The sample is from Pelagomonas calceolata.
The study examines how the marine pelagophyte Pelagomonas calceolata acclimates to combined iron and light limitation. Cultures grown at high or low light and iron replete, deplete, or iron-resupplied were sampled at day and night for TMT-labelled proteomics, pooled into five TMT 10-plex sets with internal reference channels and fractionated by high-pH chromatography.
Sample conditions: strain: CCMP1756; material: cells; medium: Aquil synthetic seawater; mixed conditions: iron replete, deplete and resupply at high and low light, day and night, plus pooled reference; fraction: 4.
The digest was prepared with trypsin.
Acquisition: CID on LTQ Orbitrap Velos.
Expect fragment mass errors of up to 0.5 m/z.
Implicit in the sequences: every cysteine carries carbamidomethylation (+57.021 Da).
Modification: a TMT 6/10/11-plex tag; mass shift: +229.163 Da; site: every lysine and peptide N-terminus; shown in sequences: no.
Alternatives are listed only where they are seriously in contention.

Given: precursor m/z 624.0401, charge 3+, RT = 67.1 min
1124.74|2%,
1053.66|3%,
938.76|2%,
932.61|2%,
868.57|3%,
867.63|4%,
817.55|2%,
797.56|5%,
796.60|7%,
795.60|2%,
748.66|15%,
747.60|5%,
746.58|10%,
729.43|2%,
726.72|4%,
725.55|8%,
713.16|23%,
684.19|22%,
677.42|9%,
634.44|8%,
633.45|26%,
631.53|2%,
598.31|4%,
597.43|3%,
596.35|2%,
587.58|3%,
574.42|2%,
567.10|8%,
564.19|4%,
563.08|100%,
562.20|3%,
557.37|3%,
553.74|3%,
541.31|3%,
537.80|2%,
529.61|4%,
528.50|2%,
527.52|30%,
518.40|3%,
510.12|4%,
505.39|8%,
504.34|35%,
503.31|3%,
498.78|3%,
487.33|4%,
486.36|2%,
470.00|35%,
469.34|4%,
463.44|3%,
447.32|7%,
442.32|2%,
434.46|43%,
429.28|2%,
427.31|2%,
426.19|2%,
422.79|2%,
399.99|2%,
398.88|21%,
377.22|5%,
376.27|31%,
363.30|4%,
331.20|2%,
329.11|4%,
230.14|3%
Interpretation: TPLALAAADALEQK 0.99
Calculated monoisotopic mass: 1869.0977 Da; Error: +0.4 ppm; Share of listed intensity explained: 78%; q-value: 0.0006; From protein: Uncharacterized protein (PECAL_5P05090, A0A8J2X5G6); Species: Pelagomonas calceolata; Measured neutral mass: 1869.098 Da; Order taken from the database: P2-L5
Explained peaks:
mz,ion
376.27,y1
504.34,y2
633.45,y3
746.58,y4
817.55,y5
932.61,y6
331.20,b1
725.55,b5
796.60,b6
398.88,b6 2+
867.63,b7
434.46,b7 2+
938.76,b8
470.00,b8 2+
1053.66,b9
527.52,b9 2+
1124.74,b10
563.08,b10 2+
684.19,b12 2+
486.36,y2-H2O
487.33,y2-NH3
713.16,y12-H2O 2+
518.40,b9-H2O 2+
377.22,y1 13C
505.39,y2 13C
634.44,y3 13C
726.72,b5 13C
747.60,y4 13C
797.56,b6 13C